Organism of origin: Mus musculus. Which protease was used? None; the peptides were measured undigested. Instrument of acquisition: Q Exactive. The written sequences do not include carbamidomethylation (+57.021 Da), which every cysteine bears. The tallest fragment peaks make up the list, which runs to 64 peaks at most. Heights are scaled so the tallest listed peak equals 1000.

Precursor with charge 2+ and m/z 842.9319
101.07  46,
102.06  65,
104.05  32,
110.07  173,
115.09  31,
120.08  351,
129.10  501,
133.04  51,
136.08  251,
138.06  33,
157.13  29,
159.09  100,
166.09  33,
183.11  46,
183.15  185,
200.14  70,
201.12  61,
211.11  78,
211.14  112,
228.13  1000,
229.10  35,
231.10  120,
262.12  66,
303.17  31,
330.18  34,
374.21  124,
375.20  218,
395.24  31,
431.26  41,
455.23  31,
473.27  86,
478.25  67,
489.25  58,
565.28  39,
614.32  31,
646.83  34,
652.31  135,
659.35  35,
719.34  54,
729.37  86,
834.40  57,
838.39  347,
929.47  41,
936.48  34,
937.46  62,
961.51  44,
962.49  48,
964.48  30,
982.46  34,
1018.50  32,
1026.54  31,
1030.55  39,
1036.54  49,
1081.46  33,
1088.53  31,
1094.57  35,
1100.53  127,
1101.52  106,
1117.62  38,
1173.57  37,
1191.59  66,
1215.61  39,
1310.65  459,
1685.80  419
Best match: INFPIYVWSSKTET
P(correct): 0.99
Mass error: -0.9 ppm; Intensity explained: 64%; Bond coverage: 8 of 13; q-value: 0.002; Protein match: Endoplasmin (Hsp90b1, P08113); Residues: 275-288; Protein's organism: Mus musculus; Observed mass: 1683.849 Da
Identified fragments:
  102.06 y1-H2O+
  120.08 imm. F
  136.08 imm. Y
  159.09 imm. W
  183.15 PI-CO internal
  200.14 a2+
  211.11 b2-NH3+
  211.14 PI internal
  228.13 b2+
  231.10 y2-H2O+
  262.12 NF internal
  303.17 SSK internal
  374.21 PIY internal
  375.20 b3+
  455.23 b4-NH3+
  473.27 PIYV internal
  478.25 y4+
  489.25 WSSK internal
  565.28 y5+
  646.83 y11-H2O++
  652.31 y6+
  659.35 b11-H2O++
  729.37 y12++
  834.40 precursor-NH3++
  838.39 y7+
  937.46 y8+
  1100.53 y9+
  1310.65 y11+